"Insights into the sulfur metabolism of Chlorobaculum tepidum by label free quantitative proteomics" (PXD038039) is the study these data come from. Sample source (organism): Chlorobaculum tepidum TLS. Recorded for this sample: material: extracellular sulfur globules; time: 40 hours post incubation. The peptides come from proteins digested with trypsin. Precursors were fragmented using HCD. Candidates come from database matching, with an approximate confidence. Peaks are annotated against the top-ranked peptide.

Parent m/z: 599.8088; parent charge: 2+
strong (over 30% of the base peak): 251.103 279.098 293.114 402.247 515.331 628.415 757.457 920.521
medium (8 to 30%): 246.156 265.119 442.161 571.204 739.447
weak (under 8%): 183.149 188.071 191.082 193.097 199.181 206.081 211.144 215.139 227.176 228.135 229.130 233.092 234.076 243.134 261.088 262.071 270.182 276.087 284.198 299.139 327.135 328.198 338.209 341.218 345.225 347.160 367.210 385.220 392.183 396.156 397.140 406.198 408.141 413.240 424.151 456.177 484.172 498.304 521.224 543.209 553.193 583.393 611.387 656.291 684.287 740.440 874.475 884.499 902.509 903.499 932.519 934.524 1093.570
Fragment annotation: 246.156 [y2 +AR], 345.225 [y3 +V], 402.247 [y4 +G], 515.331 [y5 +L], 628.415 [y6 +I], 757.457 [y7 +E], 920.521 [y8 +Y], 279.098 [b2 +DY], 442.161 [b3 +Y], 571.204 [b4 +E], 684.287 [b5 +I], 229.130 [y2-NH3], 328.198 [y3-NH3], 385.220 [y4-NH3], 498.304 [y5-NH3], 611.387 [y6-NH3], 739.447 [y7-H2O], 902.509 [y8-H2O], 903.499 [y8-NH3], 261.088 [b2-H2O], 424.151 [b3-H2O], 553.193 [b4-H2O], 251.103 [a2], 543.209 [a4], 656.291 [a5], 199.181 [int IL-CO], 215.139 [int EI-CO], 227.176 [int IL], 228.135 [int GVA], 243.134 [int EI], 265.119 [int YE-CO], 270.182 [int LGV], 284.198 [int ILG], 293.114 [int YE], 299.139 [int YY-CO], 327.135 [int YY], 341.218 [int LGVA], 406.198 [int YEI], 413.240 [int EILG], 456.177 [int YYE]
Likeliest peptide: DYYEILGVAR (99%)
Chemical formula: C55H83N13O17
Calculated monoisotopic mass: 1197.6030 Da
Explained intensity: 93%
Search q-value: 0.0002
Organism: Chlorobaculum tepidum
Neutral mass: 1197.603 Da